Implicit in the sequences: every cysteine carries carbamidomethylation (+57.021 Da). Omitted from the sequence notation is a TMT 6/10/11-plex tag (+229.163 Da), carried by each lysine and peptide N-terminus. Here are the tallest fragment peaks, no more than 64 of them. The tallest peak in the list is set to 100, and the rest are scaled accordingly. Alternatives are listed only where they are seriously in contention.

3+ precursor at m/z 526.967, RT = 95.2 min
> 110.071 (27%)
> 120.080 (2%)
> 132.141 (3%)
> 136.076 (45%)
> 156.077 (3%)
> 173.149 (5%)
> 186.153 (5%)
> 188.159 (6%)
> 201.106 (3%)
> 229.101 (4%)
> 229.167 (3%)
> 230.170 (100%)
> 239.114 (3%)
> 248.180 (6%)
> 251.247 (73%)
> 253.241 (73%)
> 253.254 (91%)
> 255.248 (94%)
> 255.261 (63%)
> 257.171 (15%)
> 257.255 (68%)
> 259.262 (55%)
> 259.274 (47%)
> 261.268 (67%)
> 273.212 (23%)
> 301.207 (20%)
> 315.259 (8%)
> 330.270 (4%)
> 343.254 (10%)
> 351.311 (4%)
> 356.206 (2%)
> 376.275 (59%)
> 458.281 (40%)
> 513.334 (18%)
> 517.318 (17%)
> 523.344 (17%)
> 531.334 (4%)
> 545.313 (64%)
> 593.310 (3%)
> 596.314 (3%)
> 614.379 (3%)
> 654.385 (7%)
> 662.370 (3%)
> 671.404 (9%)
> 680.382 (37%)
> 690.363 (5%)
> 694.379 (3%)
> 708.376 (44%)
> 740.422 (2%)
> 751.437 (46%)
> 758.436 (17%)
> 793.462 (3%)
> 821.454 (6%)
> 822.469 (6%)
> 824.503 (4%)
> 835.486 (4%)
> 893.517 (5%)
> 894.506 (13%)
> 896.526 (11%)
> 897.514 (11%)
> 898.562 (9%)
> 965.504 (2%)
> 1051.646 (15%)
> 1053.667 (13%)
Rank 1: LDSYISGTHK
Posterior probability: 99%
Not ruled out: nothing close
Modifications: only the fixed ones; Formula: C65[13C]8H117N15[15N]2O21; Calculated monoisotopic mass: 1577.8819 Da; Bonds covered: 9 of 9; Protein's organism: Mytilus galloprovincialis; Measured neutral mass: 1577.879 Da; Order not fixed by the main ion series: none
Fragment annotation:
110.07	immonium H
136.08	immonium Y
230.17	intact tag
257.17	y2++
315.26	a1+
343.25	b1+
376.28	y1+
458.28	b2+
513.33	y2+
517.32	a3+
545.31	b3+
593.31	b9-H2O++
614.38	y3+
671.40	y4+
680.38	a4+
690.36	b4-H2O+
708.38	b4+
740.42	y5-H2O+
758.44	y5+
793.46	a5+
821.45	b5+

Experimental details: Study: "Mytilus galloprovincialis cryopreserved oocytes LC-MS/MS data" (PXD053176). Organism(s): Mytilus galloprovincialis. Conditions of this sample: material: oocytes; multiplexed conditions: seawater control, DMSO 1.5 M, ethylene glycol 1.5 M, each cryoprotectant with flash freezing or monitored slow freezing; fraction: 7. The digestion used trypsin. Recorded on LTQ Orbitrap Elite.